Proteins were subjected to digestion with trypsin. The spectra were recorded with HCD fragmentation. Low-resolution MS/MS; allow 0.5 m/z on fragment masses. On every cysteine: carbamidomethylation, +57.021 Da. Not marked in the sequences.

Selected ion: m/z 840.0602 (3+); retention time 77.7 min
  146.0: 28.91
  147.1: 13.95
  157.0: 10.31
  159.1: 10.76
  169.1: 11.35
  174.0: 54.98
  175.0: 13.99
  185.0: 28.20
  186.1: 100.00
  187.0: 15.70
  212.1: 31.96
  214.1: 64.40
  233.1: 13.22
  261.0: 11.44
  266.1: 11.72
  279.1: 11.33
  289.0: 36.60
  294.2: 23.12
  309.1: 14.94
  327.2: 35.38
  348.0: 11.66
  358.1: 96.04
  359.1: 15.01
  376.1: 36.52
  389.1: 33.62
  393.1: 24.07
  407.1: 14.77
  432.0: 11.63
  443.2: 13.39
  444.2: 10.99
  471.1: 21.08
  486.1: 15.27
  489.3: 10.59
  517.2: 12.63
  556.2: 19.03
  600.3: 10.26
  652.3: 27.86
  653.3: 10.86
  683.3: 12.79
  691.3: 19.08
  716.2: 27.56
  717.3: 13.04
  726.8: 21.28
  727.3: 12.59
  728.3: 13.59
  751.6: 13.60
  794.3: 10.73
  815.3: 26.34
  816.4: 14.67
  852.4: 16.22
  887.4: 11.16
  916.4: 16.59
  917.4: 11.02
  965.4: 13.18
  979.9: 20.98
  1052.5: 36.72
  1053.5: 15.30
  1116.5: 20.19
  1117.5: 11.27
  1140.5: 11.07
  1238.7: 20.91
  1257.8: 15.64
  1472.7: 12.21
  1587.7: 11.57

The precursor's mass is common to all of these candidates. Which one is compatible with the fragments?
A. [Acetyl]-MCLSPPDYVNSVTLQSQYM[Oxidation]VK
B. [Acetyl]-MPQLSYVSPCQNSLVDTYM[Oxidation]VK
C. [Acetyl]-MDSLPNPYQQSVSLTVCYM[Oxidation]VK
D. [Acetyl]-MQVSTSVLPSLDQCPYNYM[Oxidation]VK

The answer is C. A count of matched b and y ions gives 6 for A, 5 for B, 14 for C and 6 for D.

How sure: 0.99
Ion assignments: y3+ 393.1, y4+ 556.2, y5+ 716.2, y6+ 815.3, y7+ 916.4, y9+ 1116.5, b1+ 174.0, b2+ 289.0, b3+ 376.1, b4+ 489.3, b3-H2O+ 358.1, b4-H2O+ 471.1, b6-NH3+ 683.3, a1+ 146.0, a2+ 261.0, a3+ 348.0, b11++ or y11++ 652.3, b15++ or y14-H2O++ 852.4, b3-H2O+ isotope 359.1, y5+ isotope 717.3, y6+ isotope 816.4, y7+ isotope 917.4, y9+ isotope 1117.5